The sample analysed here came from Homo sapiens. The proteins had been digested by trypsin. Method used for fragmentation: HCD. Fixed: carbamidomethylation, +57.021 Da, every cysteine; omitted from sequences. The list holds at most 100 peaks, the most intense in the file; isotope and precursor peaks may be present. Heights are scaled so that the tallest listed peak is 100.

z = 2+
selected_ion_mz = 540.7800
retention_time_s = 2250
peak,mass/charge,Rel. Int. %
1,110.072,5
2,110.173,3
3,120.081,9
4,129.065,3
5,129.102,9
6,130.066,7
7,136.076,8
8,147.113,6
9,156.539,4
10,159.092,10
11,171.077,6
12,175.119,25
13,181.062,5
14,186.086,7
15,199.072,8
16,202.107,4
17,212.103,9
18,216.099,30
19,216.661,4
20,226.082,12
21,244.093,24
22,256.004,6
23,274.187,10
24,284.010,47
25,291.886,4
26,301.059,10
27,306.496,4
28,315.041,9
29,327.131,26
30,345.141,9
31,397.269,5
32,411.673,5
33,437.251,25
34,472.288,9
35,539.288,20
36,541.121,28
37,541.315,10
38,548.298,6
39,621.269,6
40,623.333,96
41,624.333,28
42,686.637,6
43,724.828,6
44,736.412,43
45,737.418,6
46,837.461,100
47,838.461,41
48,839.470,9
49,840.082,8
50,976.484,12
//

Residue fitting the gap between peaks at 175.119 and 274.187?
That is a gap of 99.068, so it matches valine (V) (residue mass 99.068).

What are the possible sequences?
NETIWYVR
Match probability: 99%

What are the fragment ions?
imm. Y: 136.076
imm. W: 159.092
y1: 175.119
a2: 216.099
b2-H2O: 226.082
b2: 244.093
y2: 274.187
b3-H2O: 327.131
b3: 345.141
y3: 437.251
y4: 623.333
y4 M+1: 624.333
y5: 736.412
y5 M+1: 737.418
y6: 837.461
y6 M+1: 838.461
y6 M+2: 839.470

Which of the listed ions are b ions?
b2 and b3.

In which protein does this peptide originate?
V-type proton ATPase subunit e 2 (ATP6V0E2, Q8NHE4), residues 70 to 77.